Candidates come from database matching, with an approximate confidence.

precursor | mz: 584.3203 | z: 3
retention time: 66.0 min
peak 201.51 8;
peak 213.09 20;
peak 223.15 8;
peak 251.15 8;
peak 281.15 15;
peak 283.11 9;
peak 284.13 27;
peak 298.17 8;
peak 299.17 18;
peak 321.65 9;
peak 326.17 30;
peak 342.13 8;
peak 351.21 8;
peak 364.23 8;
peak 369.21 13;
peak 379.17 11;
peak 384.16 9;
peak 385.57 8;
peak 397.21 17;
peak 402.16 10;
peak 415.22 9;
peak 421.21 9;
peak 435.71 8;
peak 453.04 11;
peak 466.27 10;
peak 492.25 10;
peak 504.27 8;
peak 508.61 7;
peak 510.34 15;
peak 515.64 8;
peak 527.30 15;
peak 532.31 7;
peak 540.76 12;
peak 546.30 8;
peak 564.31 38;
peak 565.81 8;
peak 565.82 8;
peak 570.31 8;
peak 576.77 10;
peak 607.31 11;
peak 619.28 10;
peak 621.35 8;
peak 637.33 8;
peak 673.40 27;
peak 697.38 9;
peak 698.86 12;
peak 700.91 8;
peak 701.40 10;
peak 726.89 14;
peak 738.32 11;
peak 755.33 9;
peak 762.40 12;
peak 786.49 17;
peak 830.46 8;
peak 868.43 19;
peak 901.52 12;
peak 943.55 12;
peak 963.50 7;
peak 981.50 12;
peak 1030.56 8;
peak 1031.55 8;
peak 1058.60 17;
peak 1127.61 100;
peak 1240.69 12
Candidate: (+57.02)-GLAPDLPEDLYHLIK
Reliability: moderate
Peaks accounted for: 299.17 [b3] | 326.17 [int(PDL)] | 364.23 [int(HLI)] | 397.21 [int(LAPD)] | 508.61 [y13³⁺] | 510.34 [y4] | 527.30 [int(LYHL)] | 546.30 [y14³⁺] | 564.31 [y9²⁺] | 673.40 [y5] | 726.89 [y12²⁺] | 762.40 [y13²⁺] | 786.49 [y6] | 901.52 [y7] | 1030.56 [y8] | 1127.61 [y9] | 1240.69 [y10]

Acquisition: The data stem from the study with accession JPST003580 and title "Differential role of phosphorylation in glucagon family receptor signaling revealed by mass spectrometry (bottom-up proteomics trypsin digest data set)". The sample derives from Homo sapiens. Sample conditions: strain: FreeStyle 293-F; material: cells; treatment: glucagon (1-29); dose: 1 µM; time: 10 min. The digesting enzyme was trypsin.